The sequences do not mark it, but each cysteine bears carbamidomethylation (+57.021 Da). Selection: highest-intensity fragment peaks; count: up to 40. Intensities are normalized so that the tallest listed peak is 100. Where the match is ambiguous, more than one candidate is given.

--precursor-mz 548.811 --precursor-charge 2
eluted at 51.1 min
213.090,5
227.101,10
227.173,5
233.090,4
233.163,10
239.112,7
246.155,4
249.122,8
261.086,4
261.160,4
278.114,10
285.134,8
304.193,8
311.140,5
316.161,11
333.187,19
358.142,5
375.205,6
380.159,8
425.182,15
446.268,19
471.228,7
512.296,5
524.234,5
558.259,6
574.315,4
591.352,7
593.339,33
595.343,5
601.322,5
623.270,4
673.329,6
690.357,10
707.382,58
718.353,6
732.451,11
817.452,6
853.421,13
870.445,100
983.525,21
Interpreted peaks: y2 +AR = 246.16, y3 +S = 333.19, y4 +L = 446.27, y5 +F = 593.34, y6 +N = 707.38, y7 +Y = 870.45, y8 +L = 983.53, b2 +LL = 227.17, y3-17 = 316.16, y6-17 = 690.36, y7-17 = 853.42, int. FL-28 = 233.16, int. FL = 261.16, int. YN = 278.11, int. YNF = 425.18
Proposed peptide: LLYNFLSAR
Reliability: confident, 99%
Elemental formula: C52H81N13O13
Theoretical neutral mass: 1095.6077 Da
Intensity explained: 68%
Bonds covered: 7 of 8
Residues the ladder does not order: A8-R9

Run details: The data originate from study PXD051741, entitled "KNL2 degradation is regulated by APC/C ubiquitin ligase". The analysed material came from Arabidopsis thaliana. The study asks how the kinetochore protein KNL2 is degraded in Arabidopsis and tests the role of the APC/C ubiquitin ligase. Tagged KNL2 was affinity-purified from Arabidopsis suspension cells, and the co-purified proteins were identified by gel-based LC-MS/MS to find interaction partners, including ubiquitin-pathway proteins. Conditions of this sample: extract: IgG bead affinity purification, in-gel tryptic digest. Proteins were subjected to digestion with trypsin. The instrument was maXis.